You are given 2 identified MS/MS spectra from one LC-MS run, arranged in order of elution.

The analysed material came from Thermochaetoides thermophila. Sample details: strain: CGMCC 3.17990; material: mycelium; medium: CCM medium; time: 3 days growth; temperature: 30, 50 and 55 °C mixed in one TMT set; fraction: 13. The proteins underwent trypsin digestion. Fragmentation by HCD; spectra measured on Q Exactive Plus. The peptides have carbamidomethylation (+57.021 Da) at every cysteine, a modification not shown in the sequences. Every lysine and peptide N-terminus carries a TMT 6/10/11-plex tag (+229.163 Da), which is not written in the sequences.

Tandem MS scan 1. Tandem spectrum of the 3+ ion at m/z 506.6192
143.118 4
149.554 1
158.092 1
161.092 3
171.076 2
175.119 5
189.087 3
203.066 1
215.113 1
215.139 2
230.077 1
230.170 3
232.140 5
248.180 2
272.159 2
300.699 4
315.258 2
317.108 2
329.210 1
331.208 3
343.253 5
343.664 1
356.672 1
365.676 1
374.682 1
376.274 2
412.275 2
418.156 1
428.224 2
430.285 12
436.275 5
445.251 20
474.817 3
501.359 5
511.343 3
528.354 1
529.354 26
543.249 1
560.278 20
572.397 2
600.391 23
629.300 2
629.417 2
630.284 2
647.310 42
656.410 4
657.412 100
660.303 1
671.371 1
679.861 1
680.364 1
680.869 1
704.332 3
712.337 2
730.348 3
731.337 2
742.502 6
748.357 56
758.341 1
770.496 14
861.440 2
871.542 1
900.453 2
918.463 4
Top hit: ISVAGITSDNVGR (high)
Formula: C61[13C]4H113N18[15N]O22 | Intensity explained: 91% | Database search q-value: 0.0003 | Taxon: Chaetomium thermophilum | Order taken from the database: none
Ion assignments:
143.118 4 ?
149.554 1 ?
158.092 1 y1-17
161.092 3 int(TS-28)
171.076 2 int(TS-18)
175.119 5 y1
189.087 3 int(TS)
203.066 1 int(SD)
215.113 1 y2-17
215.139 2 int(IT)
230.077 1 int(DN)
230.170 3 tag ion
232.140 5 y2
248.180 2 ?
272.159 2 int(GIT)
300.699 4 ?
315.258 2 a1
317.108 2 int(SDN)
329.210 1 ?
331.208 3 y3
343.253 5 b1
343.664 1 ?
356.672 1 ?
365.676 1 y7-18^2
374.682 1 y7^2
376.274 2 ?
412.275 2 b2-18
418.156 1 int(TSDN)
428.224 2 y4-17
430.285 12 b2
436.275 5 ?
445.251 20 y4
474.817 3 ?
501.359 5 a3
511.343 3 b3-18
528.354 1 ?
529.354 26 b3
543.249 1 y5-17
560.278 20 y5
572.397 2 a4
600.391 23 b4
629.300 2 y6-18
629.417 2 a5
630.284 2 y6-17
647.310 42 y6
656.410 4 ?
657.412 100 b5
660.303 1 ?
671.371 1 ?
679.861 1 ?
680.364 1 ?
680.869 1 ?
704.332 3 ?
712.337 2 ?
730.348 3 y7-18
731.337 2 y7-17
742.502 6 a6
748.357 56 y7
758.341 1 ?
770.496 14 b6
861.440 2 y8
871.542 1 b7
900.453 2 y9-18
918.463 4 y9

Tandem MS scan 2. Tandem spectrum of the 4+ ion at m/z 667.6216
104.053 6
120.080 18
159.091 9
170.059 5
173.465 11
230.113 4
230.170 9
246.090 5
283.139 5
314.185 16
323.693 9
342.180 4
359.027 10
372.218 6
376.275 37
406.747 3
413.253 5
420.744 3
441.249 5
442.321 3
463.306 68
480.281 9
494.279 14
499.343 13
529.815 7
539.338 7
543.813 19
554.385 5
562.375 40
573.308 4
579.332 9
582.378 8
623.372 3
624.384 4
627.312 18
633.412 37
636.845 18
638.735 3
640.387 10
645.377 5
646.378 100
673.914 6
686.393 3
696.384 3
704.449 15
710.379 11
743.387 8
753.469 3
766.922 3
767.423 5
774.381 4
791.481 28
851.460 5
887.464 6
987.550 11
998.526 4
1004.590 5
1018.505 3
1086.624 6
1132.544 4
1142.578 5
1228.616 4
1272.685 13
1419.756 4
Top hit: VLGM(ox)PPFVADFLMGGVSAAVSK (high)
Formula: C117[13C]8H201N25[15N]2O32S2 | Intensity explained: 62% | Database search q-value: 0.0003 | Taxon: Chaetomium thermophilum | Order taken from the database: V1-L2, P5-F7, A9-D10, L12-M13, G14-V16
Ion assignments:
104.053 6 imm(M)
120.080 18 imm(F)
159.091 9 ?
170.059 5 ?
173.465 11 ?
230.113 4 int(SAA)
230.170 9 tag ion
246.090 5 int(MGG)
283.139 5 ?
314.185 16 ?
323.693 9 ?
342.180 4 int(PPF)
359.027 10 ?
372.218 6 ?
376.275 37 y1
406.747 3 ?
413.253 5 ?
420.744 3 ?
441.249 5 int(PPFV)
442.321 3 b2
463.306 68 y2
480.281 9 ?
494.279 14 ?
499.343 13 b3
529.815 7 ?
539.338 7 ?
543.813 19 ?
554.385 5 ?
562.375 40 y3
573.308 4 ?
579.332 9 ?
582.378 8 b4-64
623.372 3 ?
624.384 4 ?
627.312 18 int(PPFVAD)
633.412 37 y4
636.845 18 ?
638.735 3 ?
640.387 10 ?
645.377 5 ?
646.378 100 b4
673.914 6 ?
686.393 3 ?
696.384 3 ?
704.449 15 y5
710.379 11 ?
743.387 8 ?
753.469 3 ?
766.922 3 ?
767.423 5 ?
774.381 4 ?
791.481 28 y6
851.460 5 ?
887.464 6 ?
987.550 11 b7
998.526 4 ?
1004.590 5 y9
1018.505 3 ?
1086.624 6 b8
1132.544 4 ?
1142.578 5 ?
1228.616 4 ?
1272.685 13 b10
1419.756 4 b11